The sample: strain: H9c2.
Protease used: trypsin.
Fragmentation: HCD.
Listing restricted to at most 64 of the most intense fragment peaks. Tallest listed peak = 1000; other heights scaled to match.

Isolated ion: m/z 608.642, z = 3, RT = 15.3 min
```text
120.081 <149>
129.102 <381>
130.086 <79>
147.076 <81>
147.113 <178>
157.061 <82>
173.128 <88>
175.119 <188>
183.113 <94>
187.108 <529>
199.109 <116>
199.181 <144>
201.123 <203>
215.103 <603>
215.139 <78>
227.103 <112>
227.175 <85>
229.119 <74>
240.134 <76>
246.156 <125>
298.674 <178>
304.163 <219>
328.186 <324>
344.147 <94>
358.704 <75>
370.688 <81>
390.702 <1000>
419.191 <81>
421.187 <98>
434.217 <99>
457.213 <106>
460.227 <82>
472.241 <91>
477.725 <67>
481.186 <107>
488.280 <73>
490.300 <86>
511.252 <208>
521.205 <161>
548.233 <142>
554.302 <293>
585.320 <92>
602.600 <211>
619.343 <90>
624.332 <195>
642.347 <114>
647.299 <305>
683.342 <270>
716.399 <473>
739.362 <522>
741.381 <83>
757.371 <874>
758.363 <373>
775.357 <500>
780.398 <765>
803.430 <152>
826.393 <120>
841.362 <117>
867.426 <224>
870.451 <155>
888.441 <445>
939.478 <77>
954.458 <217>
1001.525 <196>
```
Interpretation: EGVKDIDISSPEFM[Oxidation]IK (99%)
PTMs: oxidation on M14
Molecular formula: C80H130N18O28S
Theoretical neutral mass: 1822.9023 Da
Matched intensity: 56%
Bonds covered: 8 of 15
Fragment ions:
147.113 → y1 +K
554.302 → y4 +FM[Oxidation]I
683.342 → y5 +E
780.398 → y6 +P
390.702 → y6^2
867.426 → y7 +S
434.217 → y7^2
954.458 → y8 +S
642.347 → b6
757.371 → b7 +D
870.451 → b8 +I
129.102 → y1-H2O
130.086 → y1-NH3
490.300 → y4-CH4SO
619.343 → y5-CH4SO
716.399 → y6-CH4SO
358.704 → y6-CH4SO^2
803.430 → y7-CH4SO
199.109 → b4-NH3^2
511.252 → b5-H2O
624.332 → b6-H2O
739.362 → b7-H2O
939.478 → b9-H2O
173.128 → IS-CO internal
183.113 → IS-H2O internal
201.123 → IS internal
227.103 → PE internal
229.119 → DI internal
344.147 → DID internal
472.241 → KDID internal
521.205 → PEFM[Oxidation] internal
120.081 → immonium F
Probably mixed in: DVLLQVEDER [z=2] - y1 175.119, b2 215.103, y2 304.163, b3 328.186, y3 419.191, y4 548.233, y5 647.299, y6 775.357, y7 888.441, y8 1001.525